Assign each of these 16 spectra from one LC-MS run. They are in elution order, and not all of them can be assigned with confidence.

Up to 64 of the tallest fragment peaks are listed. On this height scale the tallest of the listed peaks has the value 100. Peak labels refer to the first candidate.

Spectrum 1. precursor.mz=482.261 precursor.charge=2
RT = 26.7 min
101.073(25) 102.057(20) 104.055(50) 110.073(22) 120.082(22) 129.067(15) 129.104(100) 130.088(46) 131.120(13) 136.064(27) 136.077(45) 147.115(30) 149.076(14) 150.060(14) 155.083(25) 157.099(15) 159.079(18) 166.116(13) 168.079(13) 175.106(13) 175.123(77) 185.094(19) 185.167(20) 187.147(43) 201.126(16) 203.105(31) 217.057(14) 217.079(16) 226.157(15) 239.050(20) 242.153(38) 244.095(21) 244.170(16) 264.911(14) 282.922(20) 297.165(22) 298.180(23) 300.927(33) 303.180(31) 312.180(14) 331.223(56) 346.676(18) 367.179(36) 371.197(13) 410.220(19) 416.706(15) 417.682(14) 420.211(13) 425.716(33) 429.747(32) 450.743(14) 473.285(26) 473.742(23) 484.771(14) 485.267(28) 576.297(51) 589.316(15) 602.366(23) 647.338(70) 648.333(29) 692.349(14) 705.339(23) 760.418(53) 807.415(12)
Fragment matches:
y1 175.123
y2 312.180
y4 576.297
y5 647.338
y6 760.418
b2 203.105
b2-H2O 185.094
b3-H2O 298.180
a2 175.106
imm(H) 110.073
imm(Y) 136.077
Candidates:
1. TTLATYHR selected as M+1, probability 98%

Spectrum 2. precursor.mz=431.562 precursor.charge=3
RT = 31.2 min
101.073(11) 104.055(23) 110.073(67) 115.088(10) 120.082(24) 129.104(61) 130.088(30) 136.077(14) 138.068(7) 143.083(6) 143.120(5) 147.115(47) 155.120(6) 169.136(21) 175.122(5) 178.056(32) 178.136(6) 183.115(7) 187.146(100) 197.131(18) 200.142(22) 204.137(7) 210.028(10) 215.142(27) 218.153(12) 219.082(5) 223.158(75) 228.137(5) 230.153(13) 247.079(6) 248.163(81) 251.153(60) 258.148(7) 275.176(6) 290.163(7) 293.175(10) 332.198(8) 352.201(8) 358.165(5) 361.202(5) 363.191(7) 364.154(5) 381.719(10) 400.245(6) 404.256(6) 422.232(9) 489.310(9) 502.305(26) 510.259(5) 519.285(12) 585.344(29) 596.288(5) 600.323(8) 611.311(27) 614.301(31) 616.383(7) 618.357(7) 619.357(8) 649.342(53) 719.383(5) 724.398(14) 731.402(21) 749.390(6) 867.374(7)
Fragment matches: no ion series assigned
Candidates: unidentified

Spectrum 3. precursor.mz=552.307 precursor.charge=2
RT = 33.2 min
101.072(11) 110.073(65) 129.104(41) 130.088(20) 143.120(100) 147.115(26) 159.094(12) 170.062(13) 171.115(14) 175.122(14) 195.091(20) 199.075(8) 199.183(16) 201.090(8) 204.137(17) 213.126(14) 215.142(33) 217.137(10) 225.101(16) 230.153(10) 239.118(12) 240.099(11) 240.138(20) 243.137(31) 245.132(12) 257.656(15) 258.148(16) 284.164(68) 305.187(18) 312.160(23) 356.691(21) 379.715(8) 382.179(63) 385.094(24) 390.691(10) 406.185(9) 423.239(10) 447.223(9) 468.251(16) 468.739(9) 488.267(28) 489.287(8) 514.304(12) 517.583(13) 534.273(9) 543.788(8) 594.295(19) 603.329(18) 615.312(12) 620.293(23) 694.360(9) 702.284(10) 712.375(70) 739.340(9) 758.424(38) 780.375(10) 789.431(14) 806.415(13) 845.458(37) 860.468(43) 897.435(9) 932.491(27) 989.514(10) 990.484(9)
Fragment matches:
y1 175.122
y4 489.287
y5 603.329
y7 789.431
y8 860.468
y9 989.514
b2 243.137
a2 215.142
Candidates:
1. IEASVNVTNR selected as M+1, probability 90%

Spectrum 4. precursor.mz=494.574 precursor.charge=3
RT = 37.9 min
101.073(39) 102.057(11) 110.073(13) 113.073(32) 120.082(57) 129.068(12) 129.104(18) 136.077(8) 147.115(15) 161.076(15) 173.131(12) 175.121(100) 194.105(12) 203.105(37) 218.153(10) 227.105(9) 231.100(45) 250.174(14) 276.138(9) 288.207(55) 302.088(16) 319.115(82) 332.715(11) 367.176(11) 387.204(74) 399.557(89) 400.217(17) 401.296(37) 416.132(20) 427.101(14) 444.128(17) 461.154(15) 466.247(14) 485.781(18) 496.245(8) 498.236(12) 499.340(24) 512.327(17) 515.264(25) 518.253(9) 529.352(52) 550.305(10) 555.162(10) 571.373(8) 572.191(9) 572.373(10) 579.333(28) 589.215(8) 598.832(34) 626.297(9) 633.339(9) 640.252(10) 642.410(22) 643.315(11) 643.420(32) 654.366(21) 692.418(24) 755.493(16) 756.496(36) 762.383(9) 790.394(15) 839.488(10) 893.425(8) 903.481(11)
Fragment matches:
y1 175.121
y6 633.339
y7 762.383
y8 893.425
y10++ 518.253
a2 161.076
imm(E) 102.057
Candidates:
1. GMGSIAAMEAGSKDR selected as M+1, probability 70%

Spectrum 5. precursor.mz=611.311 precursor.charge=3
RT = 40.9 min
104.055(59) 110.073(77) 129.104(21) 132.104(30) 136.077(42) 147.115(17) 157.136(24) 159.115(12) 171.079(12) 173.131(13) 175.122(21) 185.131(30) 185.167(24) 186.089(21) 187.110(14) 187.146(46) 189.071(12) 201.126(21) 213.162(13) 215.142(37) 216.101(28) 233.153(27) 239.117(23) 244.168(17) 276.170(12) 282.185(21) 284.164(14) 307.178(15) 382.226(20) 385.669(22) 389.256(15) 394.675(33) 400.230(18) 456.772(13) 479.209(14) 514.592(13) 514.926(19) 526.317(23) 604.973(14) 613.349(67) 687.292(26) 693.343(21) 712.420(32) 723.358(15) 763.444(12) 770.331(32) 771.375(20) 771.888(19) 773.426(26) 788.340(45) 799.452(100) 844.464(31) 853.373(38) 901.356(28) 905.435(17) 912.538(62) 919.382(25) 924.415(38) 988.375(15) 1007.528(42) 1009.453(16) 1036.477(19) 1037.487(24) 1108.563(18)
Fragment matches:
y1 175.122
y2 276.170
y3 389.256
y4 526.317
y5 613.349
y5++ 307.178
y6 712.420
y7 799.452
y7++ 400.230
y8 912.538
y8++ 456.772
b2 239.117
b6 687.292
b7 788.340
b7++ 394.675
b8 919.382
b7-H2O 770.331
b7-H2O++ 385.669
prec-H2O+++ 604.973
int(SV-CO) 159.115
int(LS-CO) 173.131
int(SV) 187.110
int(LT-CO) 187.146
int(LS) 201.126
int(LT) 215.142
int(TN) 216.101
imm(M) 104.055
imm(H) 110.073
imm(Y) 136.077
Candidates:
1. HTNYGNTMLSVSHLTR selected as M+1, probability 99%

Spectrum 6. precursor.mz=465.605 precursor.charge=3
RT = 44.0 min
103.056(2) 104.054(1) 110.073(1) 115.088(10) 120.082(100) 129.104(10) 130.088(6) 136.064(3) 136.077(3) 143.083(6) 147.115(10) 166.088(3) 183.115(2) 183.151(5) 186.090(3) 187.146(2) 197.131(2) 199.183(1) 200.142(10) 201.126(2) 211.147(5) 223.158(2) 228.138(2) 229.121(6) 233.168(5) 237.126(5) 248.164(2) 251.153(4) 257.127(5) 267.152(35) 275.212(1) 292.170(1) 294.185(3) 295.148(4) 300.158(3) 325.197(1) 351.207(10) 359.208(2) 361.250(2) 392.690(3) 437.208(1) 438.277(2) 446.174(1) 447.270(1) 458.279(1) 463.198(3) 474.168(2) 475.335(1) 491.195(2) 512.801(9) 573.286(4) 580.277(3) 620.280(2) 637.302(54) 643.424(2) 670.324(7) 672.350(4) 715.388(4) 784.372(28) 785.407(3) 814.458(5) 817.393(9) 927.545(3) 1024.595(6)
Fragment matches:
y1 147.115
y2 275.212
y3 438.277
y5 715.388
y6 814.458
y7 927.545
y8 1024.595
y8++ 512.801
b2 143.083
b3 257.127
y1-H2O 129.104
y1-NH3 130.088
a2 115.088
imm(Y) 136.077
Candidates:
1. AANLPLVNYYKK selected as M+1, probability 99%

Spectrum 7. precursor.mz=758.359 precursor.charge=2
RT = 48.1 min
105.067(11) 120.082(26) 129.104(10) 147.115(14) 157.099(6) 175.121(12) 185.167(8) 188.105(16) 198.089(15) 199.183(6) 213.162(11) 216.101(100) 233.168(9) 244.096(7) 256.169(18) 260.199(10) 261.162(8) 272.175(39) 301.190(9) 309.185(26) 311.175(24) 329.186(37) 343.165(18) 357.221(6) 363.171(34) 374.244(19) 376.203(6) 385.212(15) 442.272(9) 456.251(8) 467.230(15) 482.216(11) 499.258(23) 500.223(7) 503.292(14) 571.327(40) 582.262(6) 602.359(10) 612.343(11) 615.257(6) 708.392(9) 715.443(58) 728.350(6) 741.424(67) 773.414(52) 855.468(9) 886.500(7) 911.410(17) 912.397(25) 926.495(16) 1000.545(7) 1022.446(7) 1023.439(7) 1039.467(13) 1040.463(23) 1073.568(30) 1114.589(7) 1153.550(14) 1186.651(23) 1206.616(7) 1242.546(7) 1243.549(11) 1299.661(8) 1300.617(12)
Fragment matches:
y1 175.121
y3 467.230
y4 582.262
y7 912.397
y8 1040.463
y9 1153.550
y10 1300.617
b2 216.101
b3 363.171
y8-H2O 1022.446
y8-NH3 1023.439
b2-H2O 198.089
a2 188.105
imm(F) 120.082
Candidates:
1. SQFLQGSWN[Deamidated]YER, probability 98%

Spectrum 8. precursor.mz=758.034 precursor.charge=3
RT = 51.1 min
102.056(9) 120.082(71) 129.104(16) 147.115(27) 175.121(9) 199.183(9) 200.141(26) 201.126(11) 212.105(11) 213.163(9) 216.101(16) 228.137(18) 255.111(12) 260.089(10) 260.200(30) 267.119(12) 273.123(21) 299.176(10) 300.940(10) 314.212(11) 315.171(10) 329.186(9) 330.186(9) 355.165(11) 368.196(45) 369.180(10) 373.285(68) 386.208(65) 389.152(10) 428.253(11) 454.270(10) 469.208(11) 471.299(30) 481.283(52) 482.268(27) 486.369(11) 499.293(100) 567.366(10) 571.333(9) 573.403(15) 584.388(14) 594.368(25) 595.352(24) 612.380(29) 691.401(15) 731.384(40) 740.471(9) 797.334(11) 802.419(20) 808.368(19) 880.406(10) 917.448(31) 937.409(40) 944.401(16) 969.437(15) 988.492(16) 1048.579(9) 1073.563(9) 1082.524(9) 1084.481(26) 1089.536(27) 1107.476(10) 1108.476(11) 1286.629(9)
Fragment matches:
y1 147.115
y6 731.384
y7 802.419
y8 917.448
y9 988.492
y10 1089.536
b7 808.368
b8 937.409
b8++ 469.208
b9 1084.481
y1-H2O 129.104
int(PEQ) 355.165
int(EQM) 389.152
imm(E) 102.056
imm(F) 120.082
Candidates:
1. N[Deamidated]NHIDNVEFVTADAPEQMVK, probability 35%
2. NN[Deamidated]HIDNVEFVTADAPEQMVK, probability 30%
3. NNHIDN[Deamidated]VEFVTADAPEQMVK, probability 20%
Same sequence; the site is what is uncertain.

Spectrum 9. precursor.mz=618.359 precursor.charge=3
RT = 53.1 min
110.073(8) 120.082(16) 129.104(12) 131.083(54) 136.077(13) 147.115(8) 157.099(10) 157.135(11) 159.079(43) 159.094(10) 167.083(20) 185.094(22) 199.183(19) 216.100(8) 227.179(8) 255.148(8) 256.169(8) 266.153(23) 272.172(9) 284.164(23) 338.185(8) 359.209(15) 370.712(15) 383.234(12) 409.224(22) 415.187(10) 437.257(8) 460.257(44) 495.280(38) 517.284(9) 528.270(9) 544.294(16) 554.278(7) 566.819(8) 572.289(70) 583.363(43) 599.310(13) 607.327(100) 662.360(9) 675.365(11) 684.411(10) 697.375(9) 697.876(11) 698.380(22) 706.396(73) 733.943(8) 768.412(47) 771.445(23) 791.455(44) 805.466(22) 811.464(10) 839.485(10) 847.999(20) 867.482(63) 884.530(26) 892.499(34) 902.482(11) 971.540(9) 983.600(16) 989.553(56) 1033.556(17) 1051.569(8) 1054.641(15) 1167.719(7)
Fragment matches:
y1 147.115
y5 583.363
y6 684.411
y7 771.445
y8 884.530
y9 983.600
y10 1054.641
y11 1167.719
y14++ 733.943
y15++ 791.455
y16++ 847.999
b2 159.079
y1-H2O 129.104
y16-NH3++ 839.485
a2 131.083
int(N[Deamidated]GLE) 415.187
int(PPNK) 437.257
Candidates:
1. SALN[Deamidated]GLELAVLSTPPNKK, probability 98%

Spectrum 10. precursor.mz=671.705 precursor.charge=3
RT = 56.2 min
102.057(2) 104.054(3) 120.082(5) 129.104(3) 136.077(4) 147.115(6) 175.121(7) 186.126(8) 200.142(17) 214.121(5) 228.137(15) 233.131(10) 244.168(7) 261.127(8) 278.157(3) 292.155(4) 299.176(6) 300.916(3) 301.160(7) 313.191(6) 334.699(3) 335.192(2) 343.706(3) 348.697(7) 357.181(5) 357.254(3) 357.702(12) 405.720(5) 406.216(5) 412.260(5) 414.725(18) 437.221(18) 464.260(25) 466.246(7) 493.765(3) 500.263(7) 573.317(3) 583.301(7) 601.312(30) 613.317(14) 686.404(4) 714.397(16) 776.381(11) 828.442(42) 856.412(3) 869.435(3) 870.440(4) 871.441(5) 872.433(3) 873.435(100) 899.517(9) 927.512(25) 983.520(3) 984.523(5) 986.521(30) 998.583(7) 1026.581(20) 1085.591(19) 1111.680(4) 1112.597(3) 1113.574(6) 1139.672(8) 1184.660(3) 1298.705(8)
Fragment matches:
y1 175.121
y4 466.246
y5 613.317
y6 776.381
y7 873.435
y7++ 437.221
y8 986.521
y8++ 493.765
y9 1085.591
y10 1184.660
y11 1298.705
b5 500.263
b6 601.312
b6++ 301.160
b7 714.397
b7++ 357.702
b8 828.442
b8++ 414.725
b9 927.512
b9++ 464.260
b10 1026.581
b11 1139.672
y7-NH3 856.412
b6-H2O 583.301
b6-H2O++ 292.155
b7-H2O++ 348.697
b8-H2O++ 405.720
a6 573.317
a7 686.404
a9 899.517
a10 998.583
int(NV-CO) 186.126
int(IN-CO) 200.142
int(NV) 214.121
int(IN) 228.137
int(PY-CO) 233.131
int(PY) 261.127
int(NVV) 313.191
imm(F) 120.082
imm(Y) 136.077
Candidates:
1. RASANTINVVLPYFGYAR selected as M+1, probability 99%

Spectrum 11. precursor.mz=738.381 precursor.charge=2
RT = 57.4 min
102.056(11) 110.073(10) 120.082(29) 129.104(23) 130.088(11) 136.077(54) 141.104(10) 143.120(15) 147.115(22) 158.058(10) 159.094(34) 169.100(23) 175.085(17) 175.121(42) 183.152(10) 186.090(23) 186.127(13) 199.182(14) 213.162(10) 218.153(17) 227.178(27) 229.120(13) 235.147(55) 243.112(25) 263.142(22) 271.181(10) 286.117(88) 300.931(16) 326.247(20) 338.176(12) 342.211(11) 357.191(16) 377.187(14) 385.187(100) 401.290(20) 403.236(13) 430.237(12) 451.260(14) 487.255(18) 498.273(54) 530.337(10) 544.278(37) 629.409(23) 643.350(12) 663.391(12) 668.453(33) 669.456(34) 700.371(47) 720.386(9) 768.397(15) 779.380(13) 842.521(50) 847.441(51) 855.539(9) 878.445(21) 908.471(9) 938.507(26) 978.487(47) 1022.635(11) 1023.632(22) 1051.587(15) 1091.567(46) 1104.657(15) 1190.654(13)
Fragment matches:
y1 147.115
y2 218.153
y4 430.237
y5 487.255
y6 544.278
y7 643.350
y8 700.371
y9 847.441
y10 978.487
y11 1091.567
b2 158.058
b3 286.117
b4 385.187
b5 498.273
y1-H2O 129.104
y1-NH3 130.088
a4 357.191
imm(F) 120.082
Candidates:
1. [Carbamyl]-GGQVLMFGVGGPDAK, probability 90%

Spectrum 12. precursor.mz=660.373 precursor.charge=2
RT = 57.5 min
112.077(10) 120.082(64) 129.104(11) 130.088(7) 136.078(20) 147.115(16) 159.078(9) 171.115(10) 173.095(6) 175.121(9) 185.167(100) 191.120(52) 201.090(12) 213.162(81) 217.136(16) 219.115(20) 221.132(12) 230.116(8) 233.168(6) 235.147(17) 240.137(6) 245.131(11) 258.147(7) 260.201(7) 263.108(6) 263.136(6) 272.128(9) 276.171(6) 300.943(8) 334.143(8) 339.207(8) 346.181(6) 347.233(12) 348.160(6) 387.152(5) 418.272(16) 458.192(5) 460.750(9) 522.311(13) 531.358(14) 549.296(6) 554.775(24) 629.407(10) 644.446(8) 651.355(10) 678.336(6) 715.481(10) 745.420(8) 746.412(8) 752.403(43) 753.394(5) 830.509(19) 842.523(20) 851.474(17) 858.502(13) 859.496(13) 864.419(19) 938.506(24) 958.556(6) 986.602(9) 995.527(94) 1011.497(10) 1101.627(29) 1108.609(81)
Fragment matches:
y1 147.115
y2 260.201
y3 347.233
y4 418.272
y5 531.358
y6 644.446
y7 715.481
y8 830.509
y9 986.602
y10 1101.627
b2 219.115
b3 334.143
y1-H2O 129.104
y1-NH3 130.088
a2 191.120
int(DK[Formyl]DA) 458.192
imm(F) 120.082
Candidates:
1. AFDK[Formyl]DAIIASLK, probability 90%

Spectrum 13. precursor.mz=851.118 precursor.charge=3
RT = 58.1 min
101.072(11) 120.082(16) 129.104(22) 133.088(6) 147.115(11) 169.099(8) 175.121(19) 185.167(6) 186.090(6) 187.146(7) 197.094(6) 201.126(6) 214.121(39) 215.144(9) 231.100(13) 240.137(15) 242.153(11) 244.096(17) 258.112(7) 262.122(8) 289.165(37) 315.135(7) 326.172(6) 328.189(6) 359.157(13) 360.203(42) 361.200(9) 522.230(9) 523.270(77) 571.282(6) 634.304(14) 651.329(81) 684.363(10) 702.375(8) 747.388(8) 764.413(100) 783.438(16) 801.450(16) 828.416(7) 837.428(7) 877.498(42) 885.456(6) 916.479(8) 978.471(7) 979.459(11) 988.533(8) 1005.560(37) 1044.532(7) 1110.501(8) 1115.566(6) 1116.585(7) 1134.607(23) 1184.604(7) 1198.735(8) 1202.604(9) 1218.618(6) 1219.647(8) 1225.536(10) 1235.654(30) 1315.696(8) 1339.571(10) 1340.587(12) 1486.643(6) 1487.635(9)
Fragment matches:
y1 175.121
y2 289.165
y3 360.203
y4 523.270
y5 651.329
y6 764.413
y7 877.498
y8 1005.560
y9 1134.607
y10 1235.654
b6 702.375
b7 801.450
b8 916.479
b9 1044.532
b10 1115.566
b11 1202.604
b12 1315.696
b15++ 837.428
y5-NH3 634.304
y6-NH3 747.388
y8-NH3 988.533
y9-H2O 1116.585
y10-NH3 1218.618
b2-H2O 240.137
b5-H2O 571.282
b6-H2O 684.363
b7-H2O 783.438
b11-H2O 1184.604
b15-H2O++ 828.416
b16-NH3++ 885.456
int(AN) 186.090
int(SL) 201.126
int(TE) 231.100
int(QL) 242.153
int(DQ) 244.096
int(EQ) 258.112
int(DQA) 315.135
int(LVD) 328.189
imm(Q) 101.072
Candidates:
1. EKTETLVDQASLTEQLLQYANR selected as M+1, probability 99%

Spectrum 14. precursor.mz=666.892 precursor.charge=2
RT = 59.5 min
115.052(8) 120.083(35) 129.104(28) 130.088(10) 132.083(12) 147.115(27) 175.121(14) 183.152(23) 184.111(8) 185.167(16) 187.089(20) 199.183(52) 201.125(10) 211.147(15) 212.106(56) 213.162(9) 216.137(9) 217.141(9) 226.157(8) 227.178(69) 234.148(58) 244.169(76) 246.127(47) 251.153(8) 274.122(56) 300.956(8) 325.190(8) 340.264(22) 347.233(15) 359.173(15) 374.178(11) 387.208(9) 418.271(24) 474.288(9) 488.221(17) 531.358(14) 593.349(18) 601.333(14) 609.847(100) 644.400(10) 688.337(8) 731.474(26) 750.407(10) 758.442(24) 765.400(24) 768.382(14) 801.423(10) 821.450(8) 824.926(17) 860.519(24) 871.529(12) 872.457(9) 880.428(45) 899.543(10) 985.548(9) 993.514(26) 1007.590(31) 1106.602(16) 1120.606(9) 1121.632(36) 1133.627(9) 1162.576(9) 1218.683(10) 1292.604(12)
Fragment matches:
y1 147.115
y2 234.148
y3 347.233
y4 418.271
y5 531.358
y7 731.474
y8 860.519
y9 1007.590
y10 1121.632
y11 1218.683
y11++ 609.847
b2 211.147
b3 325.190
b6 688.337
b7 801.423
b9 985.548
y1-H2O 129.104
y1-NH3 130.088
y2-H2O 216.137
y11-NH3++ 601.333
a2 183.152
int(PNF) 359.173
int(PNFE) 488.221
imm(F) 120.083
Candidates:
1. IPNFESIIAISK selected as M+1, probability 99%

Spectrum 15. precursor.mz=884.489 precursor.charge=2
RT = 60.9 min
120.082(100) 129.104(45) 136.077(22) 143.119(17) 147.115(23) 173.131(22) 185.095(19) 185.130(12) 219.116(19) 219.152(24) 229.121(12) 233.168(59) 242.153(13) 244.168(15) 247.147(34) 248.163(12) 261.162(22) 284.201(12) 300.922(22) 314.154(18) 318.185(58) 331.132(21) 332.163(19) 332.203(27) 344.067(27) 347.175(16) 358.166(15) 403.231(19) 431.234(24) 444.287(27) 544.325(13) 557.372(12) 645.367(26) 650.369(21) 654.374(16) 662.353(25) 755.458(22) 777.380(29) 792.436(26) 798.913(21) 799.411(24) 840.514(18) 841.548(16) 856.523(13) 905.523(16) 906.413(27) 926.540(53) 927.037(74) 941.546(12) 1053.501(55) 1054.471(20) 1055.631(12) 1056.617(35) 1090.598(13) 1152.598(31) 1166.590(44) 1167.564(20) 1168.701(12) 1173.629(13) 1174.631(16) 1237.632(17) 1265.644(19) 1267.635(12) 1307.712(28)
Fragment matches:
y1 147.115
y4 444.287
y7 645.367
y8 792.436
y9 905.523
y11 1090.598
y12 1237.632
b2 247.147
b3 318.185
y1-H2O 129.104
a2 219.152
int(VAL) 284.201
int(ALF) 332.203
imm(F) 120.082
Candidates:
1. FVALVM[Oxidation]NALFGGSPLSK selected as M+1, probability 99%

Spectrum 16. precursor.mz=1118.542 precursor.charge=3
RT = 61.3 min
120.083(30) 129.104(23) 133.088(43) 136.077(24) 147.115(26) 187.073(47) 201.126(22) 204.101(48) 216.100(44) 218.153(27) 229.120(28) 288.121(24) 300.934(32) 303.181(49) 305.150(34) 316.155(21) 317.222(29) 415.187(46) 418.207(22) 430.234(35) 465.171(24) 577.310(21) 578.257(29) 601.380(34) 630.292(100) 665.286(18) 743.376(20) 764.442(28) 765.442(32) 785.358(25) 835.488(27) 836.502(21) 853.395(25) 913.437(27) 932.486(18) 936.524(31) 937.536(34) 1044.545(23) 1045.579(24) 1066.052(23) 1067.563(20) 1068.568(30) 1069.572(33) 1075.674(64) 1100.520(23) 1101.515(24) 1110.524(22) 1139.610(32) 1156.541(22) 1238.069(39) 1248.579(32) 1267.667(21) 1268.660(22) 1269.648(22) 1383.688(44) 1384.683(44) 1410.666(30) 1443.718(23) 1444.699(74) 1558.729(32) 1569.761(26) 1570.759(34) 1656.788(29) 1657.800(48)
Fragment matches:
y2 204.101
y3 305.150
b7 853.395
b10 1110.524
b14++ 785.358
b24++ 1410.666
y2-NH3 187.073
y3-NH3 288.121
imm(F) 120.083
imm(Y) 136.077
Candidates:
1. NKDGQYFGSITN[Deamidated]NELLETFFQKDEVETNA selected as M+1, probability 40%
2. NKDGQYFGSITNN[Deamidated]ELLETFFQKDEVETNA selected as M+1, probability 35%

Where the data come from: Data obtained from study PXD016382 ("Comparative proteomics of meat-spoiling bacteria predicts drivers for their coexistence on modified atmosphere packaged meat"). Cells lysed in 8 M urea by bead beating, reduced (DTT), alkylated (chloroacetamide), trypsin digested, desalted; nanoLC C18 50 min gradient on Q Exactive HF-X, DDA, HCD, positive mode, label-free quantification. Experimental condition: material: bacterial cells; medium: meat simulation medium; time: exponential growth phase. Protein cleavage by trypsin. MS instrument: Q Exactive HF-X | fragmentation: HCD.